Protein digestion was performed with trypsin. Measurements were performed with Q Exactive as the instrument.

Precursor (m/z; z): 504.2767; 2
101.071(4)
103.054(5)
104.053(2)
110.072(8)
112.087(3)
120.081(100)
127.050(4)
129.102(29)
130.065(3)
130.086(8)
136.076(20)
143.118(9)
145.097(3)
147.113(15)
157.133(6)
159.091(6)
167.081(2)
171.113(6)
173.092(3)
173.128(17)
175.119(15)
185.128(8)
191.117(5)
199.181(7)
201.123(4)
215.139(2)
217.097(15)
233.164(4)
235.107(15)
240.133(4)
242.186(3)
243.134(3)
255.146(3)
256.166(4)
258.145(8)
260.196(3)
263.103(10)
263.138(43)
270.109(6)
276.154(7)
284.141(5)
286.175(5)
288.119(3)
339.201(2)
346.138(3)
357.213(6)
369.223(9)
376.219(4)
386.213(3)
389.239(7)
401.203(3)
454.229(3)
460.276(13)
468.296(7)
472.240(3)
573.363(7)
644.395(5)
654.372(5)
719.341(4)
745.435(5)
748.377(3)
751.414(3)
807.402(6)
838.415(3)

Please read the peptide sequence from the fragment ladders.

Charge 2+ and m/z 504.2767 put the neutral mass of the precursor at 1006.539 Da.

For the y series, read from the C-terminus and start from water plus a proton (19.018):
y1 147.113: +128.095 = K
y2 276.154: +129.041 = E
y3 389.239: +113.085 = L/I
y4 460.276: +71.037 = A
y5 573.363: +113.087 = L/I
y6 644.395: +71.032 = A
y7 745.435: +101.040 = T
Going from the last y ion to the whole peptide (MH+): 262.11 = a gap, perhaps D + F

Sequence with mass gaps: {262.11}TALALEK. L = Leu or Ile.

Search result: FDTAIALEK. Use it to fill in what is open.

262.11: FD, 262.095 by calculation
Its calculated mass is 1006.534 Da, and the precursor gives 1006.539.

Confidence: secure
What each peak is: y1 (147.113), y2 (276.154), y3 (389.239), y4 (460.276), y5 (573.363), y6 (644.395), y7 (745.435), b2 (263.103), y1-H2O (129.102), y1-NH3 (130.086), y2-H2O (258.145), b3-H2O (346.138), a2 (235.107), internal AIA (256.166), internal DTA-H2O (270.109), internal TAI (286.175), internal DTA (288.119), internal TAIA (357.213), internal DTAI (401.203), F immonium (120.081)